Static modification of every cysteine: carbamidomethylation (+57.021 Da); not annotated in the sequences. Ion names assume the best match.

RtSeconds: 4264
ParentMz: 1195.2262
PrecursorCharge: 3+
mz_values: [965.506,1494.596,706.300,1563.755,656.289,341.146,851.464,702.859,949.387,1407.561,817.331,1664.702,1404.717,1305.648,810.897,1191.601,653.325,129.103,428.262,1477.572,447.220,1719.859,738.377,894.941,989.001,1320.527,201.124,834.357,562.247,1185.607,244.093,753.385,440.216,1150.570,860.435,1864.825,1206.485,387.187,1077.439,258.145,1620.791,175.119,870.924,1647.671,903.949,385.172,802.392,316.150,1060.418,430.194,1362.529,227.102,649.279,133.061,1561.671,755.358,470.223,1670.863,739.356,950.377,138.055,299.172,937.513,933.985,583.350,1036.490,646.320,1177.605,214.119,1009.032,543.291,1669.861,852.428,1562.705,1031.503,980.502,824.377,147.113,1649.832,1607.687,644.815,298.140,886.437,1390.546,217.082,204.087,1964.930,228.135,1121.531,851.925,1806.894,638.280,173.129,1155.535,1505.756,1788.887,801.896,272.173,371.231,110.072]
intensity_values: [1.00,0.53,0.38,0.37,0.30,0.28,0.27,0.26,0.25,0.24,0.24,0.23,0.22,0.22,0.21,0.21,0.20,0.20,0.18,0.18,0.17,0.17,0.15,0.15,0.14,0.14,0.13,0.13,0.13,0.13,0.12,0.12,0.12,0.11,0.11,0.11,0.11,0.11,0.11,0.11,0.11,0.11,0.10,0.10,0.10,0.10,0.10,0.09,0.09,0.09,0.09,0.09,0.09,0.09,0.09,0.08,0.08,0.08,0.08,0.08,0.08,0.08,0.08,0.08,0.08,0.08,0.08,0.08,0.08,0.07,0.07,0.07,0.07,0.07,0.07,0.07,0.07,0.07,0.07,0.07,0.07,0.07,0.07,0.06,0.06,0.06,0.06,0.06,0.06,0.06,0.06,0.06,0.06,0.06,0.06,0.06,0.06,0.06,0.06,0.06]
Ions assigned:
133.061  y(1)
447.220  y(4)
562.247  y(5)
649.279  y(6)
706.300  y(7)
834.357  y(8)
949.387  y(9)
1077.439  y(10)
1206.485  y(11)
1320.527  y(12)
1407.561  y(13)
1494.596  y(14)
1607.687  y(15)
1664.702  y(16)
1864.825  y(18)
201.124  b(2)
316.150  b(3)
387.187  b(4)
738.377  b(7)
851.464  b(8)
965.506  b(9)
1191.601  b(11)
1305.648  b(12)
653.325  b(12)^2
1404.717  b(13)
702.859  b(13)^2
1505.756  b(14)
753.385  b(14)^2
1620.791  b(15)
810.897  b(15)^2
1719.859  b(16)
860.435  b(16)^2
1806.894  b(17)
903.949  b(17)^2
989.001  b(19)^2
244.093  y(2)-H2O
430.194  y(4)-NH3
817.331  y(8)-NH3
1060.418  y(10)-NH3
1390.546  y(13)-NH3
1477.572  y(14)-NH3
1647.671  y(16)-NH3
298.140  b(3)-H2O
644.815  b(12)-NH3^2
801.896  b(15)-H2O^2
802.392  b(15)-NH3^2
851.925  b(16)-NH3^2
1788.887  b(17)-H2O
894.941  b(17)-H2O^2
173.129  a(2)
937.513  a(9)
214.119  internal-NV
217.082  internal-TD
227.102  internal-PE
228.135  internal-LN
258.145  internal-SLG
341.146  internal-NPE
371.231  internal-SLGI
440.216  internal-PENV
656.289  internal-PENVTD
110.072  immonium H
852.428  b(16)-NH3^2 13C
Ranking:
1. ISDAITHLNPENVTDVSLGISSNEQDQGSDKGEN (99%)
Elemental formula: C146H235N43O62
Calculated mass: 3582.6558 Da
Precursor mass error: +0.3 ppm
Backbone bonds with an ion: 27 of 33
Source protein: CCR4-NOT transcription complex subunit 10 (CNOT10, Q9H9A5)
Residues: 587-620
Observed mass: 3582.657 Da
Order taken from the database: I1-S2, I5-H7, P10-E11, K31-E33

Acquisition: The sample was taken from Homo sapiens. The sample: material: bladder tissue; method: LC-MS/MS, Q Exactive HF. Peptides were fragmented with HCD.